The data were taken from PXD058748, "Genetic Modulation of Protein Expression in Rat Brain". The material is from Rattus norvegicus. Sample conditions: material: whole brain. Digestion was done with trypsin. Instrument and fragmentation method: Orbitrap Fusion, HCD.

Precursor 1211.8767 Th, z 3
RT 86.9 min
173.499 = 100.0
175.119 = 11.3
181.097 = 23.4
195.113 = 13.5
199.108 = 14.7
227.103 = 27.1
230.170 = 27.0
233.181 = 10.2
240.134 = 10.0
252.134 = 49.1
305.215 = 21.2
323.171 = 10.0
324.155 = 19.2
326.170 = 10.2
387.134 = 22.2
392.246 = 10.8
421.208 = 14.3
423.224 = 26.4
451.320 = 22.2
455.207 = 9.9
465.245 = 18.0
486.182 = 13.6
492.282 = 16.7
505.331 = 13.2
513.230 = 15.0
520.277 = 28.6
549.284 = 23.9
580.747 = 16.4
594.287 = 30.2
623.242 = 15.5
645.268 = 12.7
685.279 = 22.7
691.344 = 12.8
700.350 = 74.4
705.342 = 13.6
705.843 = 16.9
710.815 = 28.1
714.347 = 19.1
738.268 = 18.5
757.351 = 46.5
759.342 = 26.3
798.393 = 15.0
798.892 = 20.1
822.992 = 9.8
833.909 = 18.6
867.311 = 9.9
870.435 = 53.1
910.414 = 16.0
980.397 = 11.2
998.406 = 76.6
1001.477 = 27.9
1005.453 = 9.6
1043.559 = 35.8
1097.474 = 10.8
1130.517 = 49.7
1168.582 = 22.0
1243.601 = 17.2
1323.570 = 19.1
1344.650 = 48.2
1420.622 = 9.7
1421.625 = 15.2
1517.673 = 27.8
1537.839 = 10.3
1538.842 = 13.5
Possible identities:
1) (tmtpro)-C(cam)EYLMELM(ox)TPAAC(cam)PEPPPEVPTDGDHDEL, probability 0.98
PTMs: a TMTpro tag on the N-terminus, carbamidomethylation on C1, oxidation on M8 and carbamidomethylation on C13 | Calculated monoisotopic mass: 3632.5992 Da | Mass error: +2.5 ppm | Intensity explained: 46% | Cleavages seen: 14 of 28 | Precursor neutral mass: 3632.608 Da
Fragment annotation:
998.406,y9+
870.435,b4+
1130.517,b6+
757.351,b3+
594.287,b2+
520.277,int. PPPEV
710.815,y13++
1001.477,b5+
1517.673,y14+
423.224,int. PPEV
759.342,y14++
685.279,y6+
387.134,int. C(cam)PE
305.215,intact tag
324.155,int. PEP
1323.570,y12+
465.245,b1+
1243.601,b7+
623.242,int. PTDGDH
1421.625,y13+ 13C
513.230,y4+
421.208,int. PEPP
486.182,int. PTDGD
980.397,y9-H2O+
1097.474,y10+
326.170,int. PEV
240.134,int. PAA
1420.622,y13+